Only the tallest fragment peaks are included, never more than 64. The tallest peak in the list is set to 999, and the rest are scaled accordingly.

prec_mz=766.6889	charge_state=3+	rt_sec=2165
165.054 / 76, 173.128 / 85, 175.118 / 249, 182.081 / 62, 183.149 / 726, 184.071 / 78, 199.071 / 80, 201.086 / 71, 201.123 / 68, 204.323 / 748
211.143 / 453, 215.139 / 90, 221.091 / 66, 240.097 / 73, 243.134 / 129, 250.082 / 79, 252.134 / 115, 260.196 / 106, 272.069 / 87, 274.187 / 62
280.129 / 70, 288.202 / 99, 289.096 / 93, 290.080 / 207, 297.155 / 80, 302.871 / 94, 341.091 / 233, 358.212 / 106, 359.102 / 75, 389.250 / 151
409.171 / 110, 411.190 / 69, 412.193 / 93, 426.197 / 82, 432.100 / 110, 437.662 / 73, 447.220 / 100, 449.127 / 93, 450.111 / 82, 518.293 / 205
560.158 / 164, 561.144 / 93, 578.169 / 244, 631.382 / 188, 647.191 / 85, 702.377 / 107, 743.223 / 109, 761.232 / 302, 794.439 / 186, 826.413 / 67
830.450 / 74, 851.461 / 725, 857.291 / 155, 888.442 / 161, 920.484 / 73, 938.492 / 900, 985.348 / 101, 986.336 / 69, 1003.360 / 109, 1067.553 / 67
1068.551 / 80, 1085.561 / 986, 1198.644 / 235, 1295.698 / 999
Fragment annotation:
175.118	y1
288.202	y2
389.250	y3
518.293	y4
631.382	y5
794.439	y6
851.461	y7
938.492	y8
1085.561	y9
1198.644	y10
1295.698	y11
289.096	b2
449.127	b3
578.169	b4
647.191	b5
761.232	b6
1003.360	b8
920.484	y8-H2O
1067.553	y9-H2O
272.069	b2-NH3
432.100	b3-NH3
560.158	b4-H2O
561.144	b4-NH3
743.223	b6-H2O
857.291	b7-NH3
985.348	b8-H2O
986.336	b8-NH3
183.149	internal PL-CO
184.071	internal S[Dehydrated]N
199.071	internal ES[Dehydrated]
211.143	internal PL
215.139	internal TL
221.091	internal GY
243.134	internal LE
290.080	internal C[Carbamidomethyl]E
297.155	internal S[Dehydrated]NL
341.091	internal C[Carbamidomethyl]ES[Dehydrated]-H2O
358.212	internal PLF
359.102	internal C[Carbamidomethyl]ES[Dehydrated]
426.197	internal ES[Dehydrated]NL
450.111	internal C[Carbamidomethyl]C[Carbamidomethyl]E
1068.551	y9-H2O 13C
Putative peptide: QC[Carbamidomethyl]C[Carbamidomethyl]ES[Dehydrated]NLEPLFSGYIETLR
Probability: 85%
Other contenders: n/a
Modifications: carbamidomethylation on C2, carbamidomethylation on C3 and dehydration on S5 | Molecular formula: C99H152N26O33S2 | Precursor error: -0.3 ppm | Bonds covered: 16 of 18 | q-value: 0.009 | Measured neutral mass: 2297.045 Da

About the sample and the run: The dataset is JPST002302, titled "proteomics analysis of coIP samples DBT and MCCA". Sample species: Mus musculus. Recorded for this sample: treatment: anti-MCCA antibody pull-down. Proteins were proteolysed with trypsin. The fragmentation method was HCD, and the measurements were made on Q Exactive.